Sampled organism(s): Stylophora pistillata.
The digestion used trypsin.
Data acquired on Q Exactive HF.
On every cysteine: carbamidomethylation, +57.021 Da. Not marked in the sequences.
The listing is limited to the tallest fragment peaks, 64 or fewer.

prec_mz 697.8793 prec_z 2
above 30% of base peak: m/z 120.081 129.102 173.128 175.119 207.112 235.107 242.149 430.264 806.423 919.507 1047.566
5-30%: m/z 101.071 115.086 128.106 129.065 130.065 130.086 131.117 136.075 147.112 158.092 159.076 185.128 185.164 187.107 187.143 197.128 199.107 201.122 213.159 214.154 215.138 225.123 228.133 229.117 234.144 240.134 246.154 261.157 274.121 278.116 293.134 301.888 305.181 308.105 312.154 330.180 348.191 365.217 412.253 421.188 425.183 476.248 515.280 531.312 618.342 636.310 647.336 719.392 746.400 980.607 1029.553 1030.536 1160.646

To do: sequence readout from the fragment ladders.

The precursor sits at m/z 697.8793 with charge 2+, so the neutral mass is 1393.744 Da.

Starting from water plus a proton (19.018), the y series reads from the C-terminus:
y1 147.112: +128.094 = K
y? 430.264: +283.152 = a gap that fits P + W (order open)
y? 531.312: +101.048 = T
y? 618.342: +87.030 = S
y? 719.392: +101.050 = T
y? 806.423: +87.031 = S
y? 919.507: +113.084 = L/I
y? 1047.566: +128.059 = Q
y? 1160.646: +113.080 = L/I
Last y -> MH+ (whole peptide): 234.11 = a gap that fits A + Y, or F + S, or H + P (order open)

b series, read from the N-terminus, beginning at a proton (1.007):
b2 235.107: +234.100 = a gap that fits A + Y, or F + S, or H + P (order open)
b3 348.191: +113.084 = L/I
b4 476.248: +128.057 = Q

From these steps alone: {234.100}LQLSTST{283.152}K. L is written for L/I.

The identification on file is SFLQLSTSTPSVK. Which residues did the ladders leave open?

234.100: SF, 234.100 by calculation
283.152: PSV, 283.153 by calculation
The whole peptide comes to 1393.745 Da, against 1393.744 measured.

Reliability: 0.99
Identified fragments: b2 at 235.107 | y8 at 806.423 | Imm-F at 120.081 | a2 at 207.112 | y4 at 430.264 | y9 at 919.507 | internal LQ at 242.149 | y1-H2O at 129.102 | internal LS-CO at 173.128 | y10 at 1047.566 | b3 at 348.191 | internal LS at 201.122 | y1 at 147.112 | y7 at 719.392 | b3-H2O at 330.180 | y10-NH3 at 1030.536 | y11 at 1160.646 | y1-NH3 at 130.086 | b4 at 476.248 | y6 at 618.342 | Imm-Q at 101.071 | y5 at 531.312 | y4-H2O at 412.253 | y10-H2O^2 at 515.280 | internal LQ-CO at 214.154 | internal FL at 261.157 | internal SV at 187.107 | y10-H2O at 1029.553 | internal TP at 199.107